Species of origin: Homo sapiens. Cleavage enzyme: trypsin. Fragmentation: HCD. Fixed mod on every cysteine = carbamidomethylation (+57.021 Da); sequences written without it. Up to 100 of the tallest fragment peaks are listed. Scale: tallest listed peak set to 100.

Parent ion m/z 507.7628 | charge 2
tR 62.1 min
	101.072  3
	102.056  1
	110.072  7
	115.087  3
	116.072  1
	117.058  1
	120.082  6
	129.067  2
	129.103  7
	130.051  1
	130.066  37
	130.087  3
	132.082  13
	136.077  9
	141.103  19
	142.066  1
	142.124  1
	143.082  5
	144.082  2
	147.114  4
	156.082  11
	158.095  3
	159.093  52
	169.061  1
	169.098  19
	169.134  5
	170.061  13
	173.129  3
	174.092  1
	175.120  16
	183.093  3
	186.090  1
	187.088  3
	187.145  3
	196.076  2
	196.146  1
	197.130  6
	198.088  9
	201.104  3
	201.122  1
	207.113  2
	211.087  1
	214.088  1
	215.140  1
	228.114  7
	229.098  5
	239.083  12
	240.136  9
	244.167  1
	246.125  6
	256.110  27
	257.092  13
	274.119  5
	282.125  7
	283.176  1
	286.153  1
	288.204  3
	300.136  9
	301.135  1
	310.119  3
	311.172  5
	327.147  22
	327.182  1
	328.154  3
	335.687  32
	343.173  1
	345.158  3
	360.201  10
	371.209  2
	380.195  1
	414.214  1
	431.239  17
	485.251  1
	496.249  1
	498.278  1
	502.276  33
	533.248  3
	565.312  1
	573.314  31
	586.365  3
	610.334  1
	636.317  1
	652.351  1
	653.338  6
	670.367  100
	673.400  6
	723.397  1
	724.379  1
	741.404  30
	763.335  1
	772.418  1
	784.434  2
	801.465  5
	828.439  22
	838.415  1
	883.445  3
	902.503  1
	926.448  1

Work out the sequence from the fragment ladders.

Precursor: m/z 507.7628; charge: 2+; neutral mass: 1013.511 Da.

The y ions, taken from the C-terminus, build up from water plus a proton (19.018):
y1 175.120: +156.102 = R
y3 360.201: +185.081 = a mass that would fit A + N, or G + Q
y4 431.239: +71.038 = A
y5 502.276: +71.037 = A
y6 573.314: +71.038 = A
y7 670.367: +97.053 = P
y8 741.404: +71.037 = A
y9 828.439: +87.035 = S
Between the last y ion and the whole peptide (MH+): 186.08 = W

The b ladder begins at 1.007 (a proton) and is read from the N-terminus:
b2 274.119: +273.112 = a mass that would fit C(+57.02) + L/I, or S + W
b3 345.158: +71.039 = A

These steps get as far as WSAPAAA(185.081 Da)R, leaving the gaps open.

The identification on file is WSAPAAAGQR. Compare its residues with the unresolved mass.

185.081 Da is GQ, whose residues add up to 185.080.
The peptide's calculated mass is 1013.504 Da.

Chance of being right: 0.99
Peak identities:
101.072  imm Q
115.087  internal AA-CO
129.067  internal AG
141.103  internal AP-CO
143.082  internal AA
158.095  y1-NH3
159.093  imm W
169.098  internal AP
175.120  y1
186.090  internal GQ
240.136  internal APA
246.125  a2
256.110  b2-H2O
274.119  b2
286.153  y2-NH3
311.172  internal APAA
327.147  b3-H2O
335.687  y7^2
343.173  y3-NH3
345.158  b3
360.201  y3
371.209  y8^2
414.214  y4-NH3
431.239  y4
485.251  y5-NH3
502.276  y5
573.314  y6
653.338  y7-NH3
670.367  y7
724.379  y8-NH3
741.404  y8
828.439  y9